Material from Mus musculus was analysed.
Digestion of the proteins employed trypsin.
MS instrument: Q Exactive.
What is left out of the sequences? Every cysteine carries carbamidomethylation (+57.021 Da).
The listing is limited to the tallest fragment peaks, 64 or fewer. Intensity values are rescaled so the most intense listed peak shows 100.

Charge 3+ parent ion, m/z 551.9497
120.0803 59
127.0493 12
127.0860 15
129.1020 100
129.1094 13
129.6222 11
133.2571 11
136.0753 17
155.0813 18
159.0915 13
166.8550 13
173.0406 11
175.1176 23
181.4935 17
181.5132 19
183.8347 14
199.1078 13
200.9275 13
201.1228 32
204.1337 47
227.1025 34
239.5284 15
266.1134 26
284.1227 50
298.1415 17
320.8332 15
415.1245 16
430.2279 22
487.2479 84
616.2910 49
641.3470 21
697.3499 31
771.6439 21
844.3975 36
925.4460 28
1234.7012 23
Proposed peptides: {"GDLKGPEIDIEGPEGK": 0.90}
Precursor mass error: +0.9 ppm; Matched intensity: 51%; Taxon: Mus musculus; Neutral mass: 1652.827 Da; Cleavage: one end was not made by the enzyme
Explained peaks:
mz,ion
129.1020,y(1)-H2O
487.2479,y(5)
284.1227,int(GPE)
616.2910,y(6)
204.1337,y(2)
844.3975,y(8)
697.3499,b(7)
925.4460,b(9)
266.1134,int(GPE-H2O)
430.2279,y(4)
199.1078,b(4)-NH3²⁺